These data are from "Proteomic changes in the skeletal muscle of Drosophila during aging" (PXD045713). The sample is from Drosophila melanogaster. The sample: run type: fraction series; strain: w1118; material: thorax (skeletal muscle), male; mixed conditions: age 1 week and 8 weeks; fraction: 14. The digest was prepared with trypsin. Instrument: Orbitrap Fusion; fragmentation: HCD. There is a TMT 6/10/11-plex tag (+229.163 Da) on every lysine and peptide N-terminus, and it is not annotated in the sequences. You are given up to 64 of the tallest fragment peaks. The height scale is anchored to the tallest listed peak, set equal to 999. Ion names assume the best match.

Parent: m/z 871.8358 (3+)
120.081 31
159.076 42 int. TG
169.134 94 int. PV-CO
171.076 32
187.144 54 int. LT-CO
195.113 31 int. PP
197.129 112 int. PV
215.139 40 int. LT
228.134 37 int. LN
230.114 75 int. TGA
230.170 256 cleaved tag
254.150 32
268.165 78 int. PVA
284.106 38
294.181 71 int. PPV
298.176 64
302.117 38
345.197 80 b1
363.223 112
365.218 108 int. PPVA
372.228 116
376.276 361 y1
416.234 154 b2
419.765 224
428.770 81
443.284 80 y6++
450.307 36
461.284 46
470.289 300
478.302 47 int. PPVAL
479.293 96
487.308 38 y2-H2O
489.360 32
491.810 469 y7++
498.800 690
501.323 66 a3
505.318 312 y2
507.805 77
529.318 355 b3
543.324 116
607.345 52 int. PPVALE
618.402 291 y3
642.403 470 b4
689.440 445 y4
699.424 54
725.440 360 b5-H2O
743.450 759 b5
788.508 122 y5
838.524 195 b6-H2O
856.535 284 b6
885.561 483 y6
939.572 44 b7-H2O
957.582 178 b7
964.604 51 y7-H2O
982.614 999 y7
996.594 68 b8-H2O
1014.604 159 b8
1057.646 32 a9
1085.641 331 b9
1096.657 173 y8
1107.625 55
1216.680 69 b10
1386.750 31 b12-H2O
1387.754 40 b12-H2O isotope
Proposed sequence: DAILTITGAMSTLNPPVALEK [99%]
Formula: C111[13C]8H203N25[15N]2O35S
Mass error: -0.3 ppm
Intensity explained: 79%
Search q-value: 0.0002
Protein: G protein alpha s subunit (Galphas, P20354)
Location: 89-109
Organism: Drosophila melanogaster
Neutral mass: 2612.486 Da
Residues the ladder does not order: S11-L13